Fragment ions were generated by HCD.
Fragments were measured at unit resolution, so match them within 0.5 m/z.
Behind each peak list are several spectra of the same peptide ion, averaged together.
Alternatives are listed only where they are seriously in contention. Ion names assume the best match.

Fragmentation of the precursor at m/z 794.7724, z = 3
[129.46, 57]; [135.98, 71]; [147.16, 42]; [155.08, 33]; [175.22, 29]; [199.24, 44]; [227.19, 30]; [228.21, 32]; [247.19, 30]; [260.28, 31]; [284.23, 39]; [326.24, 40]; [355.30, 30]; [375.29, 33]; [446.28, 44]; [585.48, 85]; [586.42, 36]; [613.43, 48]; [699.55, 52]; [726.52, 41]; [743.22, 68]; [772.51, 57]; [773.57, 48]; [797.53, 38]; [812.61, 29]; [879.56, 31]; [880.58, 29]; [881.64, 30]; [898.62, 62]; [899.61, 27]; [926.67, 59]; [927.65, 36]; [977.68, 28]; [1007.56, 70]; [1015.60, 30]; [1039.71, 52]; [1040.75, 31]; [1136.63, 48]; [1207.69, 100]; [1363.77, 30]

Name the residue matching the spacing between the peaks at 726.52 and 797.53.
A residue mass of 71.04, that of alanine (A), matches the observed gap of 71.01.

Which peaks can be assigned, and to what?
ion	m/z
y1 +K	147.16
y2 +I	260.28
y3 +D	375.29
y5 +PL	585.48
y6 +N	699.55
y7 +L	812.61
y8 +N	926.67
y9 +L	1039.71
y13^2+	743.22
b2^2+ +KQ	129.46
b6	613.43
b7 +L	726.52
b8 +A	797.53
b9 +T	898.62
b3-NH3	355.30
b10-H2O	977.68
imm. Y	135.98
y5 iso1	586.42
y8 iso1	927.65
y9 iso1	1040.75

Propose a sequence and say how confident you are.
1. KQDVAALATPGYQLNLNPLDIK - 99%

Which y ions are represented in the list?
y1, y2, y3, y5, y6, y7, y8, y9 and y13.

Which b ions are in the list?
b2, b6, b7, b8 and b9.

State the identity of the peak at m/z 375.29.
That's y3 at m/z 375.29, in other words the last 3 residues (DIK), charge 1+.